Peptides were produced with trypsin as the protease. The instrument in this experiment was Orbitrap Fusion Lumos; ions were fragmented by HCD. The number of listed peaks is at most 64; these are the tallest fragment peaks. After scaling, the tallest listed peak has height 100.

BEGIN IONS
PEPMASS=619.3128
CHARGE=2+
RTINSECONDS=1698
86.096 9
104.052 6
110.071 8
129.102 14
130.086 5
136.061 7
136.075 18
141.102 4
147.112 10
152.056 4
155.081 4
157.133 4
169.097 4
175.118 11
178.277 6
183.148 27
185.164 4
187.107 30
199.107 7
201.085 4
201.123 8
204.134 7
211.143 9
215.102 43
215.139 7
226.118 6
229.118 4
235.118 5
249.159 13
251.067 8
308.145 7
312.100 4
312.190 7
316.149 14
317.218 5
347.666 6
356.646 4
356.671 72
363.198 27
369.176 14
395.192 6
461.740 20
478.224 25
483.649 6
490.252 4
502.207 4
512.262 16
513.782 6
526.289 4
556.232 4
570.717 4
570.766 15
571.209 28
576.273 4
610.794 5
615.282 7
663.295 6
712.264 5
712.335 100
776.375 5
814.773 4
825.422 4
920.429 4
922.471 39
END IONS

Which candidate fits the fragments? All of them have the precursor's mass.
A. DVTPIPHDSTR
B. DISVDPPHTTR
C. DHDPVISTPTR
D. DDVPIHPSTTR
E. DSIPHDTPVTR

A (DVTPIPHDSTR). How many b and y ions does each candidate match? 14 for A, 5 for B, 1 for C, 1 for D and 5 for E.

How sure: 0.99
Fragment matches: imm(L/I) at 86.096 | imm(H) at 110.071 | y1 at 175.118 | internal-PI-CO at 183.148 | a2 at 187.107 | internal-TP at 199.107 | internal-VT at 201.123 | internal-PI at 211.143 | b2 at 215.102 | internal-PH at 235.118 | y5^2 at 308.145 | internal-TPI at 312.190 | b3 at 316.149 | y6-H2O^2 at 347.666 | y6^2 at 356.671 | y3 at 363.198 | b4-H2O at 395.192 | y8^2 at 461.740 | y4 at 478.224 | y9^2 at 512.262 | b5 at 526.289 | prec-NH3^2 at 610.794 | y5 at 615.282 | y6 at 712.335 | y7 at 825.422 | y8 at 922.471